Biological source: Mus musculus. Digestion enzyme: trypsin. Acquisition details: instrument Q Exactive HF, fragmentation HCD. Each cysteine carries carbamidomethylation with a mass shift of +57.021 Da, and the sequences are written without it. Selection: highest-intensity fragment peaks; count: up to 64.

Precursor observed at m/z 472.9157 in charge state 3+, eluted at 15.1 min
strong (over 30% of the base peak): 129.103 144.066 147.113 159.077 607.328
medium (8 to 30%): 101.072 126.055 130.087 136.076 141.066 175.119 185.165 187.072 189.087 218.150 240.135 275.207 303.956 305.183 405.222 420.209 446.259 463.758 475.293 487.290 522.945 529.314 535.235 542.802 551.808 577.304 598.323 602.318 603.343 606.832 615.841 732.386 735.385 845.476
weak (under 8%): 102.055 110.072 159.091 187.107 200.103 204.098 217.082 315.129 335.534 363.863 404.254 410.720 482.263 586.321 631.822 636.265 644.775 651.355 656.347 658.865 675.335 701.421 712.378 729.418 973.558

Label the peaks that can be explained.
immonium Q (101.072) | immonium E (102.055) | y1-H2O (129.103) | y1-NH3 (130.087) | y1 (147.113) | a2 (159.077) | b2 (187.072) | int(AQ) (200.103) | y2 (275.207) | b3 (315.129) | y3 (404.254) | y4 (475.293) | y8(2+) (487.290) | y9-H2O(2+) (542.802) | y9(2+) (551.808) | y5-NH3 (586.321) | y5 (603.343) | y10-H2O(2+) (606.832) | y10-NH3(2+) (607.328) | y10(2+) (615.841) | y11(2+) (651.355) | y6 (732.386) | y7 (845.476) | y8 (973.558)

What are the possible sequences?
DAQEKLEQAEKK, confident